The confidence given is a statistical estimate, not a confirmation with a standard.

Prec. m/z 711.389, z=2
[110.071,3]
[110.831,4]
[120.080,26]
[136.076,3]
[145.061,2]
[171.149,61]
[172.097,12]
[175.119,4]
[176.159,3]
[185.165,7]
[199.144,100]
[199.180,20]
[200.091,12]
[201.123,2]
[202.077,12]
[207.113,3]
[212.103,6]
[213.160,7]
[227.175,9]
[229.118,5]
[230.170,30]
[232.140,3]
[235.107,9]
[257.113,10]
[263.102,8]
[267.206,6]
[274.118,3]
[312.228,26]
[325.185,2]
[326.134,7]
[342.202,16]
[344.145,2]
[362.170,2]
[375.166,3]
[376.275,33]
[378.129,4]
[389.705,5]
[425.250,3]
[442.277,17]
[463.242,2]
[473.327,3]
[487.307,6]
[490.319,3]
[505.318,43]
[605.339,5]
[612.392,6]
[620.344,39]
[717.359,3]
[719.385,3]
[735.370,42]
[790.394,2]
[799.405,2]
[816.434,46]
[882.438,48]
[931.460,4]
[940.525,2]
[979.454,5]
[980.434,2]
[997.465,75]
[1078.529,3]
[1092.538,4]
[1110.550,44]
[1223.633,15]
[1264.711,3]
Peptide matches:
1. VVILDFDDEK(tmt) (near certain, 99%)
Molecular formula: C62[13C]4H105N12[15N]O21
Calculated monoisotopic mass: 1420.7653 Da
Cleavages seen: 8 of 9
Order not shown by the fragments: none
Assigned peaks: 120.080 (immonium F), 171.149 (a2), 185.165 (internal-VI-CO), 199.144 (b2), 199.180 (internal-IL-CO), 201.123 (internal-LD-CO), 213.160 (internal-VI), 227.175 (internal-IL), 229.118 (internal-LD), 230.170 (whole tag), 235.107 (internal-DF-CO), 263.102 (internal-DF), 312.228 (b3), 342.202 (internal-ILD), 376.275 (y1), 378.129 (internal-DFD), 487.307 (y2-H2O), 505.318 (y2), 620.344 (y3), 717.359 (y4-H2O), 735.370 (y4), 882.438 (y5), 979.454 (y6-H2O), 980.434 (y6-NH3), 997.465 (y6), 1092.538 (y7-H2O), 1110.550 (y7), 1223.633 (y8)

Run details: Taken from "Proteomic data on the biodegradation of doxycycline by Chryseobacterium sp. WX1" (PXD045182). Sample from Chryseobacterium sp. P567. Proteins were proteolysed with trypsin. Spectra from Orbitrap Exploris 480, fragmentation method HCD.